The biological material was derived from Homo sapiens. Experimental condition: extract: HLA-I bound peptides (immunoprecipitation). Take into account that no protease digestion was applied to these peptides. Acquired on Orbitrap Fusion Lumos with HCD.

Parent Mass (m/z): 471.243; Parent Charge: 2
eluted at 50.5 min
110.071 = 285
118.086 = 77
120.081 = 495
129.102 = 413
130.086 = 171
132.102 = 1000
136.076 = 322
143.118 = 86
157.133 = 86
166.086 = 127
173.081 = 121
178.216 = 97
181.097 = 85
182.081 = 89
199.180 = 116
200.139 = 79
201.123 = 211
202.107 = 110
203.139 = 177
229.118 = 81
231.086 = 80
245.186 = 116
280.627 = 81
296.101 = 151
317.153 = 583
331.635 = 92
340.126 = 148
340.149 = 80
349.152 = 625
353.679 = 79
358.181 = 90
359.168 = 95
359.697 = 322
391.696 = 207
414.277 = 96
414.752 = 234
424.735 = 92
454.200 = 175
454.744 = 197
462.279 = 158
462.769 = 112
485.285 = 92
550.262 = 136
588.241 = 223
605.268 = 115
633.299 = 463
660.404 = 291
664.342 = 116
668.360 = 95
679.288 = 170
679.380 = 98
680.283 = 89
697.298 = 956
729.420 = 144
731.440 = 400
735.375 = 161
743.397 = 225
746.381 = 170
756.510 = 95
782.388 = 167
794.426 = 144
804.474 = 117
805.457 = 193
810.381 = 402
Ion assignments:
132.102	y1 +L
245.186	y2 +L
229.118	b2 +DL
697.298	b6
349.152	b6^2+
810.381	b7 +L
340.149	b3-H2O
679.288	b6-H2O
201.123	a2
782.388	a7
110.071	H immonium
Matches: {"DLEHAMLL": 0.50, "M(ox)PIHSDIL": 0.10, "another sequence or form": 0.40}
The fragments do not clearly separate these candidates.